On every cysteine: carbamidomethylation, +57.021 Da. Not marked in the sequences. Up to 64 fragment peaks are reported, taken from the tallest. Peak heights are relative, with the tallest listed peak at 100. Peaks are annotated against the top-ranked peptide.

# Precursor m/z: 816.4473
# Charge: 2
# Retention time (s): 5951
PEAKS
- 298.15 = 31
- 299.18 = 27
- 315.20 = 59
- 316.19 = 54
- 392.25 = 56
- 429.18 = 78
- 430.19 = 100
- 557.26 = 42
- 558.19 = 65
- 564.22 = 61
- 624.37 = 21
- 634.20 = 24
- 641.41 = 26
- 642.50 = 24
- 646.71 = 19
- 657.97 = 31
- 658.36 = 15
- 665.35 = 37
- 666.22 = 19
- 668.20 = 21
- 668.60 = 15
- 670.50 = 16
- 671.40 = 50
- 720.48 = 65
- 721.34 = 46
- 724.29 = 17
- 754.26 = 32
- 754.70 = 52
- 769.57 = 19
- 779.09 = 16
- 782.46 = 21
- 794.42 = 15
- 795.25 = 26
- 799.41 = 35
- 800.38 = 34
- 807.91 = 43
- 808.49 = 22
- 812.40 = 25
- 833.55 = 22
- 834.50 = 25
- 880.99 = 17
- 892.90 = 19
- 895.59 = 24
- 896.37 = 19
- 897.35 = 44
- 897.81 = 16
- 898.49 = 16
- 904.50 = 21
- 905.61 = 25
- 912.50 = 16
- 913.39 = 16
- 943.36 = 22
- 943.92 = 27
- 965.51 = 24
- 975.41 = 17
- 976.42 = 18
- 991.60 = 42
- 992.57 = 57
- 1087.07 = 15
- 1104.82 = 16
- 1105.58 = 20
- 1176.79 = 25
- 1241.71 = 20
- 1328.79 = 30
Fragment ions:
y4: 392.25
b6-NH3: 624.37
b6: 641.41
y7: 720.48
b8-NH3: 782.46
b8: 799.41
precursor-H2O++: 807.91
y8: 833.55
b9-NH3: 895.59
y9: 904.50
b9: 912.50
y10: 991.60
y11: 1104.82
Proposed peptide: SQLQALSALSQLSSAK
How sure: 90%
Share of listed intensity explained: 21%
Backbone bonds with an ion: 6 of 15
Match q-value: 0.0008
Organism: Prymnesium parvum
Observed mass: 1630.880 Da
Order not shown by the fragments: S1-A5, S10-L12, S13-K16

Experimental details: The sample originates from Prymnesium parvum. Sample details: strain: 12B1; material: lyophilized cell pellet; extract: tryptic peptides (urea/SDS lysate). Proteolysis: trypsin. Instrument and fragmentation method: Orbitrap Fusion, CID. MS2 resolution: low (0.5 m/z tolerance).